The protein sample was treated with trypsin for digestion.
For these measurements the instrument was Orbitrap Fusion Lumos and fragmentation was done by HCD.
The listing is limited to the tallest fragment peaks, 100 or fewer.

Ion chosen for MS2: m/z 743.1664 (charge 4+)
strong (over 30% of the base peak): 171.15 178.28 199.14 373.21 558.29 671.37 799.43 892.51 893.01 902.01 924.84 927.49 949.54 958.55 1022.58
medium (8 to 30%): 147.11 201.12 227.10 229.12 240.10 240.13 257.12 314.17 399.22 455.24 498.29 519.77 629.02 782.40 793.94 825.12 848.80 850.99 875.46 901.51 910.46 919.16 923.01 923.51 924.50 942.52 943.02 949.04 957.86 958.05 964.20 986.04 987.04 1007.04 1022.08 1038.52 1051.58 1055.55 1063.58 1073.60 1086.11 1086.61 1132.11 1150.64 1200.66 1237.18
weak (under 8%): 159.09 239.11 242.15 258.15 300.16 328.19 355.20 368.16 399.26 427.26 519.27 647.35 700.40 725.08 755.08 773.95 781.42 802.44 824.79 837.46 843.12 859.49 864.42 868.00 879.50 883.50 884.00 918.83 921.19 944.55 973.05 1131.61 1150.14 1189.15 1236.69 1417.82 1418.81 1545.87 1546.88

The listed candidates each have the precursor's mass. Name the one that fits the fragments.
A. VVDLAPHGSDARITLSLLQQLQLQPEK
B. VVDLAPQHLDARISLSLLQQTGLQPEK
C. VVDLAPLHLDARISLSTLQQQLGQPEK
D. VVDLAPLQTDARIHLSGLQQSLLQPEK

Candidate C. Number of matched b and y ions: 10 for A, 11 for B, 22 for C and 11 for D.

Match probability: 0.99
Ions assigned:
* 147.11 = y1
* 171.15 = a2
* 199.14 = b2
* 201.12 = internal-IS
* 227.10 = internal-PE
* 229.12 = internal-DL
* 242.15 = internal-LQ
* 257.12 = internal-QQ
* 258.15 = y2-H2O
* 300.16 = internal-DLA
* 314.17 = b3
* 328.19 = internal-VDL
* 355.20 = y3-H2O
* 373.21 = y3
* 399.22 = internal-VDLA
* 399.26 = a4
* 427.26 = b4
* 455.24 = y8-H2O²⁺
* 498.29 = b5
* 519.27 = y9-H2O²⁺
* 558.29 = y5
* 647.35 = internal-PLHLDA
* 671.37 = y6
* 781.42 = y7-H2O
* 782.40 = y7-NH3
* 799.43 = y7
* 824.79 = y22³⁺
* 825.12 = y22³⁺ iso1
* 850.99 = b16²⁺
* 892.51 = b17-H2O²⁺
* 893.01 = b17-NH3²⁺
* 901.51 = b17²⁺
* 902.01 = b17²⁺ iso1
* 910.46 = y8-NH3
* 924.50 = y25³⁺
* 927.49 = y8
* 949.54 = b18-NH3²⁺
* 958.05 = b18²⁺
* 1022.08 = b19²⁺
* 1022.58 = b19²⁺ iso1
* 1038.52 = y9-NH3
* 1055.55 = y9
* 1073.60 = b10
* 1086.11 = b20²⁺
* 1086.61 = b20²⁺ iso1
* 1131.61 = y20²⁺
* 1132.11 = y20²⁺ iso1
* 1150.14 = b21²⁺
* 1150.64 = b21²⁺ iso1
* 1236.69 = y22²⁺